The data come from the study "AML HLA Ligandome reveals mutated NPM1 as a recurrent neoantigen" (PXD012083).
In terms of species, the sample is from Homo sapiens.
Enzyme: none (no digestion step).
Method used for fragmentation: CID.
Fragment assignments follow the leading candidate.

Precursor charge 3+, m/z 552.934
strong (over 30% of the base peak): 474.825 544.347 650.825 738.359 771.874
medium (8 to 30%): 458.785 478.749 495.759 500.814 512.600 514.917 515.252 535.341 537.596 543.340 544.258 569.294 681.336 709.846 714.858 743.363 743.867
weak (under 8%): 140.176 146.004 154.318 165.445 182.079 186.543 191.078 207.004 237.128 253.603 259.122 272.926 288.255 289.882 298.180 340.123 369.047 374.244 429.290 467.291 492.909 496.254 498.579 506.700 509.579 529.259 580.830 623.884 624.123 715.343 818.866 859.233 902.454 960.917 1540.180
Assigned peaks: y1 182.08; b5-NH3 340.12; y9 2+ 495.76; y14 3+ 514.92; y14 3+ isotope 515.25; y10 2+ 569.29; y11 2+ 650.83; b13 2+ 681.34; b14 2+ 709.85; y12 2+ 714.86; b15 2+ 738.36; y13 2+ 743.36; y13 2+ isotope 743.87; y14 2+ 771.87; y8-NH3 902.45
Best match: GGGGQYFAKPRNQGGY
Conf.: 99%
PTMs: none
Calculated mass: 1655.7805 Da
Backbone bonds with an ion: 9 of 15
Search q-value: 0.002
Precursor neutral mass: 1655.780 Da
Residues the ladder does not order: A8-Q13